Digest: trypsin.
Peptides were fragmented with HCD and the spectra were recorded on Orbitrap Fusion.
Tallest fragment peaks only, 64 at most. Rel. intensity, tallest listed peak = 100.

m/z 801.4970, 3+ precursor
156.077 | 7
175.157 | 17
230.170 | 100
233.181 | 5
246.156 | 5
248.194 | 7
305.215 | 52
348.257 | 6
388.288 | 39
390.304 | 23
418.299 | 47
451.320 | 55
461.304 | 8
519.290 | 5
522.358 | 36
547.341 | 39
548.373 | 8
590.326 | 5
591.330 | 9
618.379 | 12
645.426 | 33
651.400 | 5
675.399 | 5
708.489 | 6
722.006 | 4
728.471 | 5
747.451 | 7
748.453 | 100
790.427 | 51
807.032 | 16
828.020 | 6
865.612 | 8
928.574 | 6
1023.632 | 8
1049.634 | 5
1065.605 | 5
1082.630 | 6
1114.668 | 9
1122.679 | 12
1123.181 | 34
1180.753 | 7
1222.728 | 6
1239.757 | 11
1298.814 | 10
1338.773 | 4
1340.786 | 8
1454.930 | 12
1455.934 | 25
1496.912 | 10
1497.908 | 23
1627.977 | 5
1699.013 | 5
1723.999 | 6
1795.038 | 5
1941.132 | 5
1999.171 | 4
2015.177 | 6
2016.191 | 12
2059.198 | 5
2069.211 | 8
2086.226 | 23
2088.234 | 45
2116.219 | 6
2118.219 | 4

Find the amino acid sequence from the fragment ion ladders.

Precursor: m/z 801.4970; charge: 3+; neutral mass: 2401.469 Da.

The y series is read from the C-terminus and starts from water plus a proton (19.018):
y1 451.320: +432.302 = K(+304.21)
y2 522.358: +71.038 = A
y3 651.400: +129.042 = E
y4 748.453: +97.053 = P
y5 1180.753: +432.300 = K(+304.21)
From the final y ion to the whole peptide (MH+): 1221.72 = a stretch of undetermined residues

b ladder as read from the N-terminus, with a proton (1.007) as the base:
b1 418.299: +417.292 = L/I with the terminal +304.21
b2 547.341: +129.042 = E
b3 618.379: +71.038 = A
b4 675.399: +57.020 = G
b5 790.427: +115.028 = D
b6 1222.728: +432.301 = K(+304.21)

The peptide matched here is (tmtpro)-LEAGDK(tmtpro)K(tmtpro)PEAK(tmtpro); its mass is calculated as 2401.469 Da. Caveat: nothing in these steps tells L from I.

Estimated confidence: 99%
Marked peaks:
748.453 → y4
451.320 → y1
305.215 → whole tag
790.427 → b5
418.299 → b1
547.341 → b2
522.358 → y2
390.304 → a1
807.032 → y6++
618.379 → b3
1180.753 → y5
828.020 → b7++
1222.728 → b6
928.574 → y9++
675.399 → b4
651.400 → y3